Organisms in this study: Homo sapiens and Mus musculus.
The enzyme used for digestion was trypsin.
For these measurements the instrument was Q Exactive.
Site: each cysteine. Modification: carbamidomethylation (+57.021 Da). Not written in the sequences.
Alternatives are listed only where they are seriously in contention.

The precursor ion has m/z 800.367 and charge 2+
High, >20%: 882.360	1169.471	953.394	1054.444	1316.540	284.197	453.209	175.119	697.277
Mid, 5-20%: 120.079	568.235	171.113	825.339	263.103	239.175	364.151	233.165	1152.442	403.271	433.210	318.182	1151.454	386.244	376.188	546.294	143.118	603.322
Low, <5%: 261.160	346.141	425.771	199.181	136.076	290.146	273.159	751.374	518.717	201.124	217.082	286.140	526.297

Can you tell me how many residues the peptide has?
14 residues.

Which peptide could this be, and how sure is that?
LGLFDTAGQEDYDR, confident

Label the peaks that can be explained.
Imm-F 120.079, Imm-Y 136.076, a2 143.118, b2 171.113, y1 175.119, internal-DT 217.082, internal-LF-CO 233.165, internal-LF 261.160, internal-FD 263.103, b3 284.197, y2 290.146, internal-GLF 318.182, internal-FDT-H2O 346.141, internal-FDT 364.151, internal-LFD 376.188, internal-GLFD 433.210, y3 453.209, y9-H2O^2 518.717, b5 546.294, y4 568.235, y5 697.277, y6 825.339, y7 882.360, y8 953.394, y9 1054.444, y10-H2O 1151.454, y10-NH3 1152.442, y10 1169.471, y11 1316.540

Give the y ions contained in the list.
y1, y2, y3, y4, y5, y6, y7, y8, y9, y10 and y11.

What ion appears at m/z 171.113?
Peak at m/z 171.113, assigned b2: the first 2 residues (LG), charge 1+.

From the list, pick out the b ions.
b2, b3 and b5.